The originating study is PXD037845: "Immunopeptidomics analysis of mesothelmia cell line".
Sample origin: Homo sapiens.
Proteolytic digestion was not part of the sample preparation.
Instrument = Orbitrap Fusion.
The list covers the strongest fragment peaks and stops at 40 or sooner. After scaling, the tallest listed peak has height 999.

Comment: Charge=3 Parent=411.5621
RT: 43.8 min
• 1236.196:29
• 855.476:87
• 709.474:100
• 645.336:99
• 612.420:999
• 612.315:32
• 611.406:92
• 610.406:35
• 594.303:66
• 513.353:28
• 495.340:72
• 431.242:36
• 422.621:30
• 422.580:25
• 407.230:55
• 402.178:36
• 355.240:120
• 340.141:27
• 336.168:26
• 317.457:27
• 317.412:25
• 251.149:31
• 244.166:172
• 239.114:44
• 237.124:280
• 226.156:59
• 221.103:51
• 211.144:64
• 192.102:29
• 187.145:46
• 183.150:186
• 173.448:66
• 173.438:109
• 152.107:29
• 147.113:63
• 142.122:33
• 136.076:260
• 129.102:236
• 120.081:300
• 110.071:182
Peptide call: LTYPLHTYPK
Chance of being right: 99%
Modified residues: none; Calculated monoisotopic mass: 1231.6601 Da; Intensity explained: 31%; Cleavages seen: 5 of 9; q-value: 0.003; Protein's organism: Homo sapiens; Residues the ladder does not order: L1-Y3, P4-L5, H6-T7
Fragment matches:
147.113 → y1
244.166 → y2
407.230 → y3
645.336 → y5
855.476 → y7
129.102 → y1-H2O
226.156 → y2-H2O
187.145 → a2
402.178 → internal HTY
612.315 → internal PLHTY
110.071 → immonium H
136.076 → immonium Y